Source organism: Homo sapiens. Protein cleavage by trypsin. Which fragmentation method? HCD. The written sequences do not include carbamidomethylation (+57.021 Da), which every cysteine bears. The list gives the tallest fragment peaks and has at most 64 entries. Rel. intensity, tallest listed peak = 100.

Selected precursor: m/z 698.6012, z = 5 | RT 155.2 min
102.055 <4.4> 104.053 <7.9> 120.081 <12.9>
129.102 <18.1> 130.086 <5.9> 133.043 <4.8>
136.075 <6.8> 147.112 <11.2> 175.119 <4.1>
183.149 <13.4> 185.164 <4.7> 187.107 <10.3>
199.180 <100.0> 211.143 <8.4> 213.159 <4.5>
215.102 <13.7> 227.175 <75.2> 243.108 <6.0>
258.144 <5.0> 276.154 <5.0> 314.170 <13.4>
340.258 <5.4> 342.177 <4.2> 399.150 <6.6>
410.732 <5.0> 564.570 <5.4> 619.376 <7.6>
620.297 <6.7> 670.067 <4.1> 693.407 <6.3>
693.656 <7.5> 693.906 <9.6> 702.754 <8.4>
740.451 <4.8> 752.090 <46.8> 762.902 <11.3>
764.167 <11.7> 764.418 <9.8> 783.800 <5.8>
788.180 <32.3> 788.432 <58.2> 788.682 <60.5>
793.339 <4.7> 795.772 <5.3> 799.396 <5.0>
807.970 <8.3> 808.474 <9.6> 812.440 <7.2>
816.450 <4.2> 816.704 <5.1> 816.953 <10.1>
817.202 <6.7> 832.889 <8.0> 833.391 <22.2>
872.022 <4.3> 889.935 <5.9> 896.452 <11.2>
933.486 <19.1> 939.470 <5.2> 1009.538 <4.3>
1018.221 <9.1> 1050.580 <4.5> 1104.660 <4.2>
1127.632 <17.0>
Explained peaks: 147.112 y1+, 276.154 y2+, 807.970 y13++, 872.022 y14++, 619.376 y15+++, 1127.632 y19++, 752.090 y19+++, 795.772 y20+++, 1018.221 y26+++, 227.175 b2+, 340.258 b3+, 1104.660 b10+, 129.102 y1-H2O+, 130.086 y1-NH3+, 258.144 y2-H2O+, 199.180 a2+, 183.149 int LP-CO, 211.143 int LP, 314.170 int ELA, 399.150 int PGED, 102.055 immonium E, 104.053 immonium M, 120.081 immonium F, 808.474 y13++ isotope
Candidate: IILPPEKELAMPGEDLKFNLILRQPMILEK
Est. probability: 90%
Modifications: none
Chemical formula: C161H270N38O43S2
Monoisotopic mass: 3487.9550 Da
Share of listed intensity explained: 48%
Bonds covered: 10 of 29
Species: Homo sapiens
Measured neutral mass: 3487.970 Da
Order not shown by the fragments: P5-A10, P12-D15, F18-L28